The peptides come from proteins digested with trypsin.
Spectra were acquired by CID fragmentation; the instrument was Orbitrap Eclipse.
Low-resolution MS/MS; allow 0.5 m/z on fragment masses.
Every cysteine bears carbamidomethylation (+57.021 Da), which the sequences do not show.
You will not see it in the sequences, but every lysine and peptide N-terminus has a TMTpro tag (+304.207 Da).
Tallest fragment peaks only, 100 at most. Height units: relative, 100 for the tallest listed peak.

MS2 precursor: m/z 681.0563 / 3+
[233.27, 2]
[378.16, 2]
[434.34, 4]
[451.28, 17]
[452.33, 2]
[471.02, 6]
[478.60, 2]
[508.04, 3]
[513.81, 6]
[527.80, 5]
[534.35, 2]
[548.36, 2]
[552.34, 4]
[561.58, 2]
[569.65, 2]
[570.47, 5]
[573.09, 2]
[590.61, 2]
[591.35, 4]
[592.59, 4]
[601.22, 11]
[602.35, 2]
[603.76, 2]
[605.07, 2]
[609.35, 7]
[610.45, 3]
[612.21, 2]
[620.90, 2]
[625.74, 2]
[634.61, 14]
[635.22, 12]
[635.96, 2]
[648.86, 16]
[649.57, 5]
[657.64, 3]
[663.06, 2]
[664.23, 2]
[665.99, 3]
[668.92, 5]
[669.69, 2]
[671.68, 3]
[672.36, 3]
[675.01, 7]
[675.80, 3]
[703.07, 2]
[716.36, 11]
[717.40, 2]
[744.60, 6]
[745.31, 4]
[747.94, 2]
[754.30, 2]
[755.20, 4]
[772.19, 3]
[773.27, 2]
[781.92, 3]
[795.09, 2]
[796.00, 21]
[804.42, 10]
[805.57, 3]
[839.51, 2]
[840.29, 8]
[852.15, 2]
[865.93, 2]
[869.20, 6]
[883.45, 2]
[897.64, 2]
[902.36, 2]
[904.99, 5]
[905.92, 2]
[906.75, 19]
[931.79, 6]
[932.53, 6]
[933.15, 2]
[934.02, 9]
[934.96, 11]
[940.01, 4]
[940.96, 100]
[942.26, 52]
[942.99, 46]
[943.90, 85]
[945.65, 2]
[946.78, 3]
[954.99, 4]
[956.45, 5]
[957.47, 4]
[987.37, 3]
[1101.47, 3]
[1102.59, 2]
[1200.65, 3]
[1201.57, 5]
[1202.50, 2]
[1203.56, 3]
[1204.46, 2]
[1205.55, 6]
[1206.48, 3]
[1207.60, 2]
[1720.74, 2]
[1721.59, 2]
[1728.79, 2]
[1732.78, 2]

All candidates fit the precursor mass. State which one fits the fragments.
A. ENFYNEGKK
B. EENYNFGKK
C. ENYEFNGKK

C (ENYEFNGKK). b and y ions matched: 10 for A, 11 for B and 15 for C.

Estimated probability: 0.99
Ions assigned: 451.28 (y1), 452.33 (y1 M+1), 527.80 (y4(2+)), 548.36 (b2), 601.22 (y5(2+)), 665.99 (y6(2+)), 796.00 (b8(2+)), 804.42 (y8(2+)), 840.29 (b4), 940.96 (y3), 987.37 (b5), 1101.47 (b6), 1102.59 (b6 M+1)